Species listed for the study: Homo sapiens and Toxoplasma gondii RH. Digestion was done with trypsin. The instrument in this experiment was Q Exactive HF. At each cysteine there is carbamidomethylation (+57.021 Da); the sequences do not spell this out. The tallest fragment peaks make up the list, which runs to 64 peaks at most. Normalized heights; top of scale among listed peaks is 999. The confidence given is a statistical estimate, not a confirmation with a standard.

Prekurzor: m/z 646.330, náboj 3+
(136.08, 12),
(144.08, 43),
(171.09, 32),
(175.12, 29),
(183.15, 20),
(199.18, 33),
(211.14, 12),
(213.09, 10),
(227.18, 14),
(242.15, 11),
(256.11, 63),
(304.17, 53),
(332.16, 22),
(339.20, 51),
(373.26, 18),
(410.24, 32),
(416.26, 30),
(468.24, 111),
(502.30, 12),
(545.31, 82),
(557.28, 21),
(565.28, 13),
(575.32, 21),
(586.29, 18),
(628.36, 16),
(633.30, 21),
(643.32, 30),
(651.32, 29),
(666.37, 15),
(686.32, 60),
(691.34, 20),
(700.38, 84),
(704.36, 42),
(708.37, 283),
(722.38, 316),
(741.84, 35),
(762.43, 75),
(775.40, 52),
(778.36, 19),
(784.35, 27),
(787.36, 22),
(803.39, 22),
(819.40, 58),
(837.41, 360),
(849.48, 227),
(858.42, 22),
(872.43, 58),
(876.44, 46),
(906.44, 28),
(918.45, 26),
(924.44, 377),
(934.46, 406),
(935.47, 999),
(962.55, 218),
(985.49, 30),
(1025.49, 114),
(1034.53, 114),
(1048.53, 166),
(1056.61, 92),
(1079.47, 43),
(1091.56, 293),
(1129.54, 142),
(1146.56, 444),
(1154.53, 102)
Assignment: LLPLQAM[Oxidation]ETSEYEQLR, probability 99%
Molecular formula: C84H137N21O29S
Matched intensity: 28%
Neutral mass: 1935.968 Da
Explained peaks:
136.08,imm(Y)
175.12,y1
199.18,a2
227.18,b2
339.20,int. PLQ
410.24,int. PLQA
416.26,y3
545.31,y4
557.28,int. PLQAM[Oxidation]
686.32,int. PLQAM[Oxidation]E
691.34,y5-NH3
708.37,y5
741.84,y12-H2O++
819.40,y6-H2O
837.41,y6
906.44,y7-H2O
924.44,y7
1025.49,y8
1154.53,y9